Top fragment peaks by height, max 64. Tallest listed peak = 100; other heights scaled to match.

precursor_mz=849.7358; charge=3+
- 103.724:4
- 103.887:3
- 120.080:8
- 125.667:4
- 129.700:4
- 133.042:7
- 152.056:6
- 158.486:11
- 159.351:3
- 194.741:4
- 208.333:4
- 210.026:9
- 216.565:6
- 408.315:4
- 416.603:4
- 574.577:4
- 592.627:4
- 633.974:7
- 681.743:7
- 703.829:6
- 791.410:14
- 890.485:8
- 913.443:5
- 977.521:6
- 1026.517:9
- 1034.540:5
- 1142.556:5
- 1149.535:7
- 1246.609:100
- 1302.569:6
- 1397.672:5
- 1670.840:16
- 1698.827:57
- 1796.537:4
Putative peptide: FVDEHTLALDC(cam)PDGSVETLTAEK
Match confidence: 90%
PTMs: carbamidomethylation on C11; Elemental formula: C109H171N27O41S; Theoretical neutral mass: 2546.1846 Da; Mass error: +0.4 ppm; Bonds covered: 8 of 22; Source protein: Soluble pyridine nucleotide transhydrogenase (sthA, Q8X727); Protein positions: 119-141; Organism: Escherichia coli; Precursor neutral mass: 2546.186 Da; Residues whose order the peaks leave open: F1-A8, P12-D13, E17-K23
Labelled peaks:
* 120.08 = imm. F
* 133.04 = imm. C(cam)
* 703.83 = y13++
* 791.41 = y7
* 890.49 = y8
* 913.44 = b8
* 977.52 = y9
* 1026.52 = b9
* 1034.54 = y10
* 1246.61 = y12

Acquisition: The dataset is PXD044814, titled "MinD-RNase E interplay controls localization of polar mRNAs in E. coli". Material from Escherichia coli was analysed. Recorded for this sample: strain: chi1488 (minicell-producing); material: minicells (cell poles); extract: anti-GFP pull-down of MS2-GFP-bound RNA, on-bead tryptic digest. Proteolysis: trypsin. Analysis was carried out on Q Exactive Plus. The software merged each recognised isotope cluster into one peak at charge 1.